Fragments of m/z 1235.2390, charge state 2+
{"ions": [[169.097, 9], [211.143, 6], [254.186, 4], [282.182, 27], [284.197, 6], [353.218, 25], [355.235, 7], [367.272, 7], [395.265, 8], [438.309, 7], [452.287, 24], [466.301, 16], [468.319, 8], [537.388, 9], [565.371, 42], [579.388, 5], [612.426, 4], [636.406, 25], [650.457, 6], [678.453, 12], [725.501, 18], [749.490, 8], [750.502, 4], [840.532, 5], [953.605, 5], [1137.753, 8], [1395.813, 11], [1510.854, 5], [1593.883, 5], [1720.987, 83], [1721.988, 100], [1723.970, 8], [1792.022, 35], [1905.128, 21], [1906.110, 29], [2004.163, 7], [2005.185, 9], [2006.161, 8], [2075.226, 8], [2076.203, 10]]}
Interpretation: LPAIAVLAPLDEEALLDILVRPK
Conf.: 99%
Elemental formula: C115H197N27O32
Monoisotopic mass: 2468.4618 Da
Precursor error: +0.7 ppm
Backbone bonds with an ion: 14 of 22
Protein: ATP-dependent Clp protease ATP-binding subunit ClpX (clpX, Q6MH12)
Position in protein: 307-329
Protein's organism: Bdellovibrio bacteriovorus
Measured neutral mass: 2468.463 Da
Fragment annotation: 169.097 = internal PA | 211.143 = b(2) | 254.186 = a(3) | 282.182 = b(3) | 284.197 = internal IAV | 353.218 = internal PAIA | 355.235 = internal AIAV | 367.272 = a(4) | 395.265 = b(4) | 438.309 = a(5) | 452.287 = internal PAIAV | 466.301 = b(5) | 565.371 = b(6) | 612.426 = y(5) | 650.457 = a(7) | 678.453 = b(7) | 725.501 = y(6) | 749.490 = b(8) | 840.532 = y(7) | 953.605 = y(8) | 1137.753 = y(10) | 1395.813 = y(12) | 1510.854 = y(13) | 1720.987 = y(15) | 1721.988 = y(15) 13C | 1792.022 = y(16) | 1905.128 = y(17) | 2004.163 = y(18) | 2075.226 = y(19)

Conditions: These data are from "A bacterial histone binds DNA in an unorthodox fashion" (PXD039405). Experimental condition: organism: Bdellovibrio bacteriovorus; material: cells; extract: whole cell extract; method: Q Exactive, HCD, 120 min gradient. Enzyme used for proteolysis: trypsin. Method used for fragmentation: HCD.